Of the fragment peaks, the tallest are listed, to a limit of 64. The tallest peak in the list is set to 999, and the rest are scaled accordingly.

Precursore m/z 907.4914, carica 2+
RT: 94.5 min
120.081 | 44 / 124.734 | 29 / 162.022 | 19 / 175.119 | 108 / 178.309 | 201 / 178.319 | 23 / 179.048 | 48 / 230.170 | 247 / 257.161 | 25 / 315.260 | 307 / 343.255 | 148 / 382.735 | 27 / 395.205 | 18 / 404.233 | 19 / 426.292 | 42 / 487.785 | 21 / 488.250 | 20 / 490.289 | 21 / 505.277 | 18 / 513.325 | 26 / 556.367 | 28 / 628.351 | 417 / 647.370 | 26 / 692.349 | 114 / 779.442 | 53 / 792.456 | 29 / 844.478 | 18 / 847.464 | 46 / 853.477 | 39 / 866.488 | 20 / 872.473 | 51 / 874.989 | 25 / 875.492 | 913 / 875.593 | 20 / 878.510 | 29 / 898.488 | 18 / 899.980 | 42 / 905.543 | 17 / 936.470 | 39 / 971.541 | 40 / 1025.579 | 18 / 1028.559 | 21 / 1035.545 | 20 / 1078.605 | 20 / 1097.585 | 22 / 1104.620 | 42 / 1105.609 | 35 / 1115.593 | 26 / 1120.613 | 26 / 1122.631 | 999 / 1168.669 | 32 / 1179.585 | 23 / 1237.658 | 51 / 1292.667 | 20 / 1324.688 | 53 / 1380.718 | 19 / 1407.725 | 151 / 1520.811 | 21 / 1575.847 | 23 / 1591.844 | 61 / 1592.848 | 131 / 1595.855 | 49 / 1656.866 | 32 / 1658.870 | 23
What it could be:
  (+229.16)-IM(+15.99)SDPFVGSLTFVR, 99%
Modifications: a TMT 6/10/11-plex tag on the N-terminus and oxidation on M2
Matched intensity: 78%
Cleavages seen: 10 of 13
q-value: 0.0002
Precursor neutral mass: 1812.968 Da
Identified fragments: imm(F) at 120.081, y1 at 175.119, cleaved tag at 230.170, y2-NH3 at 257.161, a1 at 315.260, b1 at 343.255, y3-NH3 at 404.233, b2-CH4SO at 426.292, int(PFVGS) at 488.250, b2 at 490.289, y4-NH3 at 505.277, b3-CH4SO at 513.325, b4-CH4SO at 628.351, b4 at 692.349, y7 at 779.442, b6-CH4SO at 872.473, p-CH4SO^2 at 875.492, y8 at 878.510, p-H2O^2 at 898.488, b6 at 936.470, b7-CH4SO at 971.541, y9 at 1025.579, b8-CH4SO at 1028.559, b7 at 1035.545, y10-H2O at 1104.620, y10-NH3 at 1105.609, b9-CH4SO at 1115.593, y10 at 1122.631, b9 at 1179.585, y11 at 1237.658, b10 at 1292.667, y12 at 1324.688, y13-CH4SO at 1407.725

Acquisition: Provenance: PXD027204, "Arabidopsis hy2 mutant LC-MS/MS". Species sampled: Arabidopsis thaliana. Sample conditions: strain: Col-4; material: seedlings; genotype: wild type; medium: half-strength Murashige and Skoog, 1% sucrose, agar; fraction: 5. For digestion, trypsin was used. Instrument and fragmentation method: Orbitrap Fusion Lumos, HCD.